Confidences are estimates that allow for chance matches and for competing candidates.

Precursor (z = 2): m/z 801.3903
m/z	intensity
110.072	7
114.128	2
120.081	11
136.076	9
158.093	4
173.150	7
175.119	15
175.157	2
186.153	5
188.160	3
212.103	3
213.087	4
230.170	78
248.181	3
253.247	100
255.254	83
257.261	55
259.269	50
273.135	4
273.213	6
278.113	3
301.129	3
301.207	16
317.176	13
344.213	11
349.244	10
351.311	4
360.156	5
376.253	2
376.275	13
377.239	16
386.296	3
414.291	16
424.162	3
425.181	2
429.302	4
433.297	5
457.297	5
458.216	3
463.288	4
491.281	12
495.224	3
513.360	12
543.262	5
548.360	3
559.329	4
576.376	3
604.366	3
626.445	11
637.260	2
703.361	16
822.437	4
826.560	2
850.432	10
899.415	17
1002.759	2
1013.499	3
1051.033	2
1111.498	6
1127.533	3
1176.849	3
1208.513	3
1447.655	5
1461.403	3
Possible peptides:
* (tmt)-FNPDFYNWNR | very high, 99%
PTMs: a TMT 6/10/11-plex tag on the N-terminus
Molecular formula: C73[13C]4H101N18[15N]O19
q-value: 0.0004
Ions assigned: 120.081 (immonium F), 136.076 (immonium Y), 158.093 (y1-NH3), 175.119 (y1), 230.170 (cleaved tag), 349.244 (a1), 377.239 (b1), 458.216 (y3-NH3), 463.288 (a2), 491.281 (b2), 703.361 (b4), 822.437 (a5), 850.432 (b5), 899.415 (y6), 1013.499 (b6), 1111.498 (y8), 1127.533 (b7), 1208.513 (y9-NH3)

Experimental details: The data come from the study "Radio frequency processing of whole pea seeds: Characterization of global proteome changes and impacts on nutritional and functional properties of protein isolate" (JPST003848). Derived from Lathyrus oleraceus subsp. oleraceus. Experimental condition: material: seed protein isolate. Digestion enzyme: trypsin. These spectra were measured on Q Exactive.